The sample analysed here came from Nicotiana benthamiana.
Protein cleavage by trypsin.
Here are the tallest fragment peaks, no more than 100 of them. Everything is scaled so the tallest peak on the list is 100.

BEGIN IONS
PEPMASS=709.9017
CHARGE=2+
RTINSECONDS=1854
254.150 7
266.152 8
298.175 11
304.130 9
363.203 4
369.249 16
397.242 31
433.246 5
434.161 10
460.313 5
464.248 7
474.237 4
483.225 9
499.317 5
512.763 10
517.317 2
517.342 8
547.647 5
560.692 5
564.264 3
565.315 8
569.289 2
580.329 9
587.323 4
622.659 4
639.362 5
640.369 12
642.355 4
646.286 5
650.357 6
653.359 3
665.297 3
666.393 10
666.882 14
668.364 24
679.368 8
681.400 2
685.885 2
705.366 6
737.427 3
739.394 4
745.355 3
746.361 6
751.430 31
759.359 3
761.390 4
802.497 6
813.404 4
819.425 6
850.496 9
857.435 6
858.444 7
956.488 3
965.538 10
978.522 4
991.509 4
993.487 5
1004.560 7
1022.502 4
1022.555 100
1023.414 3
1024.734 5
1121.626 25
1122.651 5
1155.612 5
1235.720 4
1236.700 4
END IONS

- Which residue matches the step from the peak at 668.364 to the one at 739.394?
  The difference is 71.030, which corresponds to alanine (A), residue mass 71.037.

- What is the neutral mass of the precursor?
  A neutral mass of 1417.789 Da follows from (m/z − 1.00728) × 2.

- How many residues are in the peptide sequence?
  Length: 14 residues.

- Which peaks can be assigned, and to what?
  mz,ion
298.175,b3+
369.249,a4+
397.242,b4+
460.313,y4+
499.317,y5-H2O+
517.342,y5+
569.289,b6+
640.369,a7+
650.357,b7-H2O+
666.393,y13++
668.364,b7+
739.394,b8+
751.430,y7+
850.496,y8+
965.538,y9+
1004.560,y10-H2O+
1022.555,y10+
1121.626,y11+
1155.612,b12-H2O+

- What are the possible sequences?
  SPIVGDVAYGTLVK
Certainty: 0.99
Close rivals: none

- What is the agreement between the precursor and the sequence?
  From the calculated m/z, 709.8981, an error of +5.0 ppm follows.

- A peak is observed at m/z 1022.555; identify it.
  m/z 1022.555 is identified as y10+, representing the last 10 residues (GDVAYGTLVK), charge 1+.

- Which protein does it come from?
  Translational activator GCN1 isoform X1 (LOC104225374, A0A1U7WMG3, Nicotiana sylvestris), residues 914 to 927; it is shared, with other genes numbering 2.